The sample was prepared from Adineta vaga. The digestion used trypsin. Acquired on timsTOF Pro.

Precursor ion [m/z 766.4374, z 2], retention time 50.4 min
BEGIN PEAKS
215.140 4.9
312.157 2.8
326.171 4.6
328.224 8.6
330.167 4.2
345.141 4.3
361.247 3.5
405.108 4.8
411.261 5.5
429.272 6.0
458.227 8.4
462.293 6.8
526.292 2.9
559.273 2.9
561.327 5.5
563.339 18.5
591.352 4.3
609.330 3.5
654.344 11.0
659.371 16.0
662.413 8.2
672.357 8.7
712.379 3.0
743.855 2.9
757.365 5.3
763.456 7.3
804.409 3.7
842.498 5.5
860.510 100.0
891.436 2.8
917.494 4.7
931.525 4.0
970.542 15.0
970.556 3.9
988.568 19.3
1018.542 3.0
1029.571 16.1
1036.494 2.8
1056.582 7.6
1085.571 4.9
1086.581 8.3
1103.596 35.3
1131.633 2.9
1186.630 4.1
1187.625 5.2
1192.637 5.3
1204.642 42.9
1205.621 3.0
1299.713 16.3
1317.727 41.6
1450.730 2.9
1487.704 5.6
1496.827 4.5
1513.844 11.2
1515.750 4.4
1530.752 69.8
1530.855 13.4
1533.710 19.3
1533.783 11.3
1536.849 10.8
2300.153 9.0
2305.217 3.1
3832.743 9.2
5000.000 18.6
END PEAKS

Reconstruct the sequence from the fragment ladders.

Precursor m/z 766.4374, charge 2+, neutral mass 1530.860 Da.

The y-ion series, read from the C-terminus, with a start of 19.018 (water plus a proton):
y? 361.247: +342.229 = unidentified residues
y? 462.293: +101.046 = T
y? 563.339: +101.046 = T
y? 662.413: +99.074 = V
y? 763.456: +101.043 = T
y? 860.510: +97.054 = P
y? 988.568: +128.058 = Q
y? 1103.596: +115.028 = D
y? 1204.642: +101.046 = T
y? 1317.727: +113.085 = L/I
The whole peptide (MH+) lies 214.14 above the last y ion, matching a gap that fits L/I + T (order open)

b series, reading in from the N-terminus, initial value a proton (1.007):
b2 215.140: +214.133 = a gap that fits L/I + T (order open)
b3 328.224: +113.084 = L/I
b4 429.272: +101.048 = T
b6 672.357: +243.085 = a gap that fits D + Q, or E + N, or G + W (order open)

What the steps support is (214.133 Da)LTDQPTVTT(342.229 Da); they leave the rest open. Mass does not tell L from I, so L stands for either.

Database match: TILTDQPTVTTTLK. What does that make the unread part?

- TI: calculated 214.132, observed 214.133
- TLK: calculated 342.227, observed 342.229
Whole peptide: calculated 1530.850 Da, measured 1530.860.

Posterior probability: 99%
Labelled peaks:
  215.140 b2+
  312.157 int. LTD-H2O
  328.224 b3+
  330.167 int. LTD
  345.141 int. TDQ
  361.247 y3+
  411.261 b4-H2O+
  429.272 b4+
  458.227 int. LTDQ
  462.293 y4+
  526.292 b5-H2O+
  563.339 y5+
  654.344 b6-H2O+
  659.371 y12++
  662.413 y6+
  672.357 b6+
  763.456 y7+
  842.498 y8-H2O+
  860.510 y8+
  970.556 y9-H2O+
  988.568 y9+
  1103.596 y10+
  1186.630 y11-H2O+
  1187.625 y11-NH3+
  1204.642 y11+
  1299.713 y12-H2O+
  1317.727 y12+